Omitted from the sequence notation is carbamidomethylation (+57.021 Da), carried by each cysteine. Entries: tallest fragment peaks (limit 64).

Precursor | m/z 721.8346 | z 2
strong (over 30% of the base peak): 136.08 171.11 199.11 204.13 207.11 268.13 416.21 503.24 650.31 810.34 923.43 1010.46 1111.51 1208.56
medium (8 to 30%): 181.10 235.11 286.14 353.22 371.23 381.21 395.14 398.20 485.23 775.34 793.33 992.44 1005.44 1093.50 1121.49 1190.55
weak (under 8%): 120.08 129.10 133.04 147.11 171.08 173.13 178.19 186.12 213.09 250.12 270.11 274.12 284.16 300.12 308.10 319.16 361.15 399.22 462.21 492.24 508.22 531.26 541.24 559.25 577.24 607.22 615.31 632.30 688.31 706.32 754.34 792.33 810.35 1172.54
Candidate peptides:
- AYPTSICFSPDGK [near certain]
Precursor mass error: -0.1 ppm
Explained intensity: 89%
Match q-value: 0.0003
Neutral mass: 1441.655 Da
Fragment assignments: {"imm. F": 120.08, "y1-H2O": 129.10, "imm. C(cam)": 133.04, "imm. Y": 136.08, "y1": 147.11, "int(PT-CO)": 171.11, "int(PT-H2O)": 181.10, "y2-H2O": 186.12, "int(PT)": 199.11, "y2": 204.13, "a2": 207.11, "int(PD)": 213.09, "b2": 235.11, "int(PTS-H2O)": 268.13, "int(PDG)": 270.11, "int(IC)": 274.12, "int(PTS)": 286.14, "int(SPD)": 300.12, "int(CF)": 308.10, "y3": 319.16, "int(SIC)": 361.15, "int(CFS)": 395.14, "y4-H2O": 398.20, "int(PTSI)": 399.22, "y4": 416.21, "y8++": 462.21, "y5-H2O": 485.23, "y5": 503.24, "int(SICF)": 508.22, "int(PTSIC)": 559.25, "b6-H2O": 615.31, "y6-H2O": 632.30, "y6": 650.31, "int(PTSICF)": 706.32, "b7-H2O": 775.34, "y7-H2O": 792.33, "y7": 810.34, "y8": 923.43, "y9-H2O": 992.44, "y9": 1010.46, "y10-H2O": 1093.50, "y10": 1111.51, "y11-H2O": 1190.55, "y11": 1208.56}

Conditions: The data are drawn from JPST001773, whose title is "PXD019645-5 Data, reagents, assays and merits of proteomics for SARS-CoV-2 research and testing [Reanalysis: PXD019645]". Digestion of the proteins employed trypsin. Tandem mass spectra were obtained on Orbitrap Fusion Lumos.